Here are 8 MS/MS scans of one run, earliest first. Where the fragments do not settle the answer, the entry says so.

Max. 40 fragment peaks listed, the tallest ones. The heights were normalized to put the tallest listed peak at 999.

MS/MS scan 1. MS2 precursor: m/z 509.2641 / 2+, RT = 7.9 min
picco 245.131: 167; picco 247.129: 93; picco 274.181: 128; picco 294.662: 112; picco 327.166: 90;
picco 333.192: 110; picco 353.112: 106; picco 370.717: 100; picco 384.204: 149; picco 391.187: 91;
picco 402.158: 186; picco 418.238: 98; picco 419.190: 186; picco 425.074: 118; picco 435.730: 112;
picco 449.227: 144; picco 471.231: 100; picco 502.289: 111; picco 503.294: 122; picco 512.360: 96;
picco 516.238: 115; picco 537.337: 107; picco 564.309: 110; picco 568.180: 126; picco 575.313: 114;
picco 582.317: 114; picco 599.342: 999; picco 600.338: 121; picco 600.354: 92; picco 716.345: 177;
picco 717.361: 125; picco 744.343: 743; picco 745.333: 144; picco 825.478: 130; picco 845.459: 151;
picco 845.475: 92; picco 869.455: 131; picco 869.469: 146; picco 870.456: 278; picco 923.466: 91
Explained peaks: [(274.181, "y(2)"), (391.187, "a(3)"), (402.158, "b(3)-NH3"), (419.190, "b(3)"), (502.289, "y(4)"), (516.238, "b(4)"), (582.317, "y(5)-NH3"), (599.342, "y(5)"), (716.345, "a(6)"), (744.343, "b(6)"), (869.469, "y(7)-NH3")]
Proposed sequence: MMRPVEVR (uncertain, 55%); none of these (uncertain, 45%)
Observed mass: 1016.514 Da

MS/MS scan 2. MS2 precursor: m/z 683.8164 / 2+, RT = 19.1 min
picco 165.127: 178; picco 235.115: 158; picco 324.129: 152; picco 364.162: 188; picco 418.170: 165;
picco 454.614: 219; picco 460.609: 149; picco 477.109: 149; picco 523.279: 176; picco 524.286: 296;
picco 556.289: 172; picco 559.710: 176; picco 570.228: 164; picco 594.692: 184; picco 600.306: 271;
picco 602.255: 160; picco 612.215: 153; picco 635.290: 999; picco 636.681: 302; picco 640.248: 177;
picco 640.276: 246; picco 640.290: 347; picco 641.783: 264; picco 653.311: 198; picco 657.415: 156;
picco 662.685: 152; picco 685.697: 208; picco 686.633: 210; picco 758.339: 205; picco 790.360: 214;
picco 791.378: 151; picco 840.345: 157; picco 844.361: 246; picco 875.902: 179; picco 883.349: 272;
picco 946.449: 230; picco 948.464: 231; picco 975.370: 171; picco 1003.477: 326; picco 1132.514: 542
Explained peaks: [(235.115, "b(2)"), (324.129, "internal HEG"), (364.162, "b(3)"), (523.279, "y(4)"), (602.255, "b(12)-NH3^2"), (635.290, "y(12)^2"), (844.361, "b(9)"), (946.449, "y(9)"), (1003.477, "y(10)"), (1132.514, "y(11)")]
Proposed sequence: PHEGPGPGDYNVK (favoured, 75%); none of these (outside chance, 25%)
Observed mass: 1365.618 Da

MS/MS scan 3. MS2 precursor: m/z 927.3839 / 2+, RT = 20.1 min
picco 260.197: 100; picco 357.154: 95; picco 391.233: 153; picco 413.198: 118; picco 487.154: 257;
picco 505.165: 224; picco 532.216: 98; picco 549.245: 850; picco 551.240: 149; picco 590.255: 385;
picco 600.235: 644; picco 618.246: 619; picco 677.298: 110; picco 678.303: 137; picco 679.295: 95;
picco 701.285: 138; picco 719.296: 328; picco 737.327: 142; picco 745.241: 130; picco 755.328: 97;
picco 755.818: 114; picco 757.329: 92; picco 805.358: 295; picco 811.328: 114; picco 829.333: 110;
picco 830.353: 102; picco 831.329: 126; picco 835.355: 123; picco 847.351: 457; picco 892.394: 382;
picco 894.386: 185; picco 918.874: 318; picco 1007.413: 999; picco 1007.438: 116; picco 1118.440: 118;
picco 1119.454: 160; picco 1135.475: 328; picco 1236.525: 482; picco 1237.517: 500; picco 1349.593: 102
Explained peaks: [(260.197, "y(2)"), (487.154, "b(5)-H2O"), (505.165, "b(5)"), (549.245, "y(4)-H2O"), (590.255, "a(6)"), (600.235, "b(6)-H2O"), (618.246, "b(6)"), (678.303, "y(5)-NH3"), (701.285, "b(7)-H2O"), (719.296, "b(7)"), (755.328, "y(12)^2"), (829.333, "b(8)-H2O"), (847.351, "b(8)"), (892.394, "y(7)-H2O"), (918.874, "prec-NH3^2"), (1007.438, "y(8)"), (1118.440, "y(9)-NH3"), (1135.475, "y(9)"), (1236.525, "y(10)"), (1349.593, "y(11)")]
Proposed sequence: GEGTC(+57.02)ITQN(-17.03)SQQC(+57.02)M(+15.99)LK (outside chance, 30%); none of these (favoured, 70%)
Observed mass: 1852.753 Da

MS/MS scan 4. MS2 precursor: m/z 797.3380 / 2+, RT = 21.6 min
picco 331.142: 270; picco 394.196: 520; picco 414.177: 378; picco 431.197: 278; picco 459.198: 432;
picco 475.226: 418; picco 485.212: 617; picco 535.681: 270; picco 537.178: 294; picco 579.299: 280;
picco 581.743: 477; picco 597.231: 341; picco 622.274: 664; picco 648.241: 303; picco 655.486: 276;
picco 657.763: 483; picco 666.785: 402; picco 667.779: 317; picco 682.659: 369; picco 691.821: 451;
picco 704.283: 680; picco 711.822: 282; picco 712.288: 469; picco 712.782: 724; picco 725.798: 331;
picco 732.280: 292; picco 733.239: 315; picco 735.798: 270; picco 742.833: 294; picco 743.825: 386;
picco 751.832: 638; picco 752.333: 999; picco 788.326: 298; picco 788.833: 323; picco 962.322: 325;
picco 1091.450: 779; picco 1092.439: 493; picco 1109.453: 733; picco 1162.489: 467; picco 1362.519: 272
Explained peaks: [(331.142, "b(3)"), (414.177, "b(4)-H2O"), (485.212, "b(5)-H2O"), (581.743, "y(11)^2"), (622.274, "y(5)"), (712.288, "y(13)^2"), (788.326, "prec-H2O^2"), (788.833, "prec-NH3^2"), (1091.450, "y(10)"), (1162.489, "y(11)"), (1362.519, "b(13)")]
Proposed sequence: GIC(+57.02)TAGT(-18.01)EEAC(+57.02)MVGR (outside chance, 20%); GIC(+57.02)TAGTE(-18.01)EAC(+57.02)MVGR (outside chance, 10%); GIC(+57.02)TAGTEE(-18.01)AC(+57.02)MVGR (outside chance, 10%); none of these (uncertain, 60%)
Too few site-determining ions to place the modification firmly.
Observed mass: 1592.661 Da

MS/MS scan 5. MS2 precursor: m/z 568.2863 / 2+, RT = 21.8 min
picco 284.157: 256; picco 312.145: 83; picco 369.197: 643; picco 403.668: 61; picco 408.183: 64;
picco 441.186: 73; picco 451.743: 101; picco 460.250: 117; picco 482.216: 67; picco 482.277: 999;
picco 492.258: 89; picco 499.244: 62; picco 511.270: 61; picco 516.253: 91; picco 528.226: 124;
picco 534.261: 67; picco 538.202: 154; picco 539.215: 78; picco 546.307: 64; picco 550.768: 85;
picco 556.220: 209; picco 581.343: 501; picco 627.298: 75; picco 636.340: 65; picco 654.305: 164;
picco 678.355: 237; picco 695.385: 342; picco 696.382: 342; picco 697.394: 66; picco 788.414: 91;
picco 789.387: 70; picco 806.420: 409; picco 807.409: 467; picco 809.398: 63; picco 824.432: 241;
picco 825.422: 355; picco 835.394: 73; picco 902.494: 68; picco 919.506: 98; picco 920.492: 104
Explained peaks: [(369.197, "y(3)"), (451.743, "y(8)-NH3^2"), (460.250, "y(8)^2"), (482.277, "y(4)"), (538.202, "b(5)-NH3"), (581.343, "y(5)"), (654.305, "b(6)"), (678.355, "y(6)-NH3"), (695.385, "y(6)"), (788.414, "y(7)-H2O"), (789.387, "y(7)-NH3"), (806.420, "y(7)"), (919.506, "y(8)")]
Proposed sequence: DTLE(-18.01)NVIGHR (probable, 85%); none of these (outside chance, 15%)
Mods: dehydration on E4
Chemical formula: C48H78N16O16
Monoisotopic mass: 1134.5782 Da
Precursor error: -17.7 ppm
Bond coverage: 6 of 9
Observed mass: 1134.558 Da

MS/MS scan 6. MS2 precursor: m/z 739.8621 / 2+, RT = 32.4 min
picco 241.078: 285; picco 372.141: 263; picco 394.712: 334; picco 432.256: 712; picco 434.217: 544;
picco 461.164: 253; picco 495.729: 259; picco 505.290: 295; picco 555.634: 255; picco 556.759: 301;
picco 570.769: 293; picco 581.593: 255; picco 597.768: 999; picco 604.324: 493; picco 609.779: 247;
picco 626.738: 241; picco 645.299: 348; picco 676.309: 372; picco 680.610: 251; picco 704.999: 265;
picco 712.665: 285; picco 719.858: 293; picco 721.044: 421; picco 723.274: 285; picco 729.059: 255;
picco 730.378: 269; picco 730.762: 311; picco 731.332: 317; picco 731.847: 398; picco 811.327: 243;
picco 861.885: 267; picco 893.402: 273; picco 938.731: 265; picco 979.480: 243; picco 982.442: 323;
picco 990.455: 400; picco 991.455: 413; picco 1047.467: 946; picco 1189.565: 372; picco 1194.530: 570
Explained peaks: [(432.256, "b(3)"), (434.217, "y(4)"), (495.729, "y(9)^2"), (597.768, "y(11)^2"), (604.324, "y(6)"), (645.299, "y(12)-H2O^2"), (893.402, "y(8)"), (990.455, "y(9)"), (991.455, "y(9) iso1"), (1047.467, "y(10)"), (1194.530, "y(11)")]
Proposed sequence: K(+43.01)LFGPEC(+57.02)GLSAEK (probable, 90%)
Mods: carbamylation on K1 and carbamidomethylation on C7
Chemical formula: C64H103N17O21S
Monoisotopic mass: 1477.7235 Da
Precursor error: -9.4 ppm
Bond coverage: 6 of 12
Observed mass: 1477.710 Da

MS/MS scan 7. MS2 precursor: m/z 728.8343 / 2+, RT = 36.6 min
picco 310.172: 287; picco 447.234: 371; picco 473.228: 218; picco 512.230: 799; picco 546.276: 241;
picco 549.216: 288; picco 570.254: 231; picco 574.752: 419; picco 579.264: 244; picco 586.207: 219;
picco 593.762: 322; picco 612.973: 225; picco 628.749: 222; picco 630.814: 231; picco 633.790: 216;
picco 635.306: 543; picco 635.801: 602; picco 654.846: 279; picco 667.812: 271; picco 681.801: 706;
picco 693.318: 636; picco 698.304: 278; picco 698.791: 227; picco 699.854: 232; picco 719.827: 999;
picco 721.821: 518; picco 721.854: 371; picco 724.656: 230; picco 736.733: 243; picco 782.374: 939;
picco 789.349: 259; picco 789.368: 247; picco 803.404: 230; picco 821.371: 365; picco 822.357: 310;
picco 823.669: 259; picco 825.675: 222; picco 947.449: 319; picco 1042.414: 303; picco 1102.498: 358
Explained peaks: [(310.172, "y(2)"), (447.234, "y(3)"), (473.228, "y(7)^2"), (512.230, "b(5)"), (570.254, "y(9)-H2O^2"), (579.264, "y(9)^2"), (635.306, "y(5)"), (635.801, "y(10)^2"), (693.318, "y(11)^2"), (719.827, "prec-H2O^2"), (782.374, "y(6)"), (822.357, "b(7)")]
Proposed sequence: ADLT(-18.01)EYFSTHYK (uncertain, 60%); ADLTE(-18.01)YFSTHYK (outside chance, 25%)
Too few site-determining ions to place the modification firmly.
Observed mass: 1455.654 Da

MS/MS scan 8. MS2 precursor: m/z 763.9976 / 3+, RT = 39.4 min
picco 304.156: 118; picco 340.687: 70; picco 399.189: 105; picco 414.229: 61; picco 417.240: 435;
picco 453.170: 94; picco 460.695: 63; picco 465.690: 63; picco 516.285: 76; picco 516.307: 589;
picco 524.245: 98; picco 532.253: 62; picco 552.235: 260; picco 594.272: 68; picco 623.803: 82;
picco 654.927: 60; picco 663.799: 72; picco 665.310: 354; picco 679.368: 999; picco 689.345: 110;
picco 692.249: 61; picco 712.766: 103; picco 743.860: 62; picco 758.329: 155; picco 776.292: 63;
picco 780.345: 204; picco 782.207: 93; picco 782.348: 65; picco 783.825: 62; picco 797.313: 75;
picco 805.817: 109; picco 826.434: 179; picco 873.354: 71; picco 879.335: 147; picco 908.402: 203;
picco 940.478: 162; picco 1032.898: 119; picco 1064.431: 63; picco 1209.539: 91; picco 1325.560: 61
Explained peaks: none
Proposed sequence: unassigned
Observed mass: 2288.971 Da

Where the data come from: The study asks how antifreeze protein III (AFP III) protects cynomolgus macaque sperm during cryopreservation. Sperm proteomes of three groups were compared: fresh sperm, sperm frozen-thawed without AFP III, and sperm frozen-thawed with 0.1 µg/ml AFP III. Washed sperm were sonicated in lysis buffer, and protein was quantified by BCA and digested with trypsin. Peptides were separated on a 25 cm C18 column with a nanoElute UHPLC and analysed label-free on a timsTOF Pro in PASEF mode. Digestion enzyme: trypsin. The spectra were recorded on timsTOF Pro.